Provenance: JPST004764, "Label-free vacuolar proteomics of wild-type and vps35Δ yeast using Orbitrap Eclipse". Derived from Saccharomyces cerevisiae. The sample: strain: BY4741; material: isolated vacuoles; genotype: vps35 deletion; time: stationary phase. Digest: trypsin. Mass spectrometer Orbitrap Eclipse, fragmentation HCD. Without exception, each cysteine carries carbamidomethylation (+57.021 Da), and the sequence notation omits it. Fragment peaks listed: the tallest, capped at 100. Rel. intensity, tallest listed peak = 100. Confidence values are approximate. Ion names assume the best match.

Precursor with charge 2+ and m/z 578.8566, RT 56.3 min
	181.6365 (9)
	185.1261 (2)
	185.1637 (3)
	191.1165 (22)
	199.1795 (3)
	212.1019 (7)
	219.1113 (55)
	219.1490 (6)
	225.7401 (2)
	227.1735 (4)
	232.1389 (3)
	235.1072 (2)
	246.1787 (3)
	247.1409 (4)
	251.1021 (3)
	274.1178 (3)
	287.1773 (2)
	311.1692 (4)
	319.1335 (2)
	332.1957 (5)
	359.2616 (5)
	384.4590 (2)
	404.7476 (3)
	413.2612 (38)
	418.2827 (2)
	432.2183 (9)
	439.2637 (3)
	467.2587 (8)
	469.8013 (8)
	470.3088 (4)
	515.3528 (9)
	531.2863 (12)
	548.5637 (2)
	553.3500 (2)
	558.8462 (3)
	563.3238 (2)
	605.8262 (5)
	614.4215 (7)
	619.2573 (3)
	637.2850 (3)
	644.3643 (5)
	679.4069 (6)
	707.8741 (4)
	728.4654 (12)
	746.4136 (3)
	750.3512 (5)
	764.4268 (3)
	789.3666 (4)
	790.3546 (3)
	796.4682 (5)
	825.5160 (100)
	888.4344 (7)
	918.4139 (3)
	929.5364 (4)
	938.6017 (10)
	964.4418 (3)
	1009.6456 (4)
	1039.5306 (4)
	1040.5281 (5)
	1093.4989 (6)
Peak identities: y2 +VK (246.18), y3 +L (359.26), y5 +GV (515.35), y6 +V (614.42), y7 +N (728.47), y8 +P (825.52), y8 2+ (413.26), y9 +L (938.60), y9 2+ (469.80), y10 +A (1009.65), b2 +FA (219.11), b3 +L (332.20), y8-NH3 2+ (404.75), a2 (191.12), AL internal (185.13), PN internal (212.10), PNV internal (311.17), PNVGV internal (467.26)
Hits:
#1 FALPNVGVLVK - confident, 99%
Modifications: none
Formula: C56H93N13O13
Explained intensity: 64%
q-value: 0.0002
Protein match: ISWI one complex protein 2 (IOC2, Q12072)
Measured neutral mass: 1155.699 Da
Peptide ends: one end was not made by the enzyme